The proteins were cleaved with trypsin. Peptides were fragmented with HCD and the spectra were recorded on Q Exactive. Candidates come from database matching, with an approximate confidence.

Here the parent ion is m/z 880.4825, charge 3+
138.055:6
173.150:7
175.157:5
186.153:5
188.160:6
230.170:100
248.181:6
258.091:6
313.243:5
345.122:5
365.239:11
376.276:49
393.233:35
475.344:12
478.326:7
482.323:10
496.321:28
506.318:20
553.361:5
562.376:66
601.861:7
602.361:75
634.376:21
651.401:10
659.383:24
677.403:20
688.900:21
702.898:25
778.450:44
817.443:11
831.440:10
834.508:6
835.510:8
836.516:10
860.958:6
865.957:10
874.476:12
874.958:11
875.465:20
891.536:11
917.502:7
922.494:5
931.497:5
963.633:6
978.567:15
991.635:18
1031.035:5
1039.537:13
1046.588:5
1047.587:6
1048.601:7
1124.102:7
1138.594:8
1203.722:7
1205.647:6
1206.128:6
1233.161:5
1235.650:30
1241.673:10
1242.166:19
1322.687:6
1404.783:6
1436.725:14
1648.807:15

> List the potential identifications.
[+229.1629]-YIQK[+229.1629]PDNSPC[+57.0215]SITDSVK[+229.1629] [99%]

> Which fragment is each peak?
cleaved tag (230.170), PC[+57.0215] internal (258.091), SPC[+57.0215] internal (345.122), a1 (365.239), y1 (376.276), b1 (393.233), y2 (475.344), a2 (478.326), b4²⁺ (496.321), b2 (506.318), y3 (562.376), b6²⁺ (602.361), b3 (634.376), b7²⁺ (659.383), y4 (677.403), b8²⁺ (702.898), y5 (778.450), b10²⁺ (831.440), b11-H2O²⁺ (865.957), prec-H2O³⁺ (874.476), b11²⁺ (874.958), b11²⁺+i (875.465), y6 (891.536), b12-H2O²⁺ (922.494), b12²⁺ (931.497), a4 (963.633), y7 (978.567), b4 (991.635), b14²⁺ (1039.537), y16²⁺ (1124.102), y8 (1138.594), b6 (1203.722), y9 (1235.650), y10 (1322.687), b8 (1404.783), y11 (1436.725), y13 (1648.807)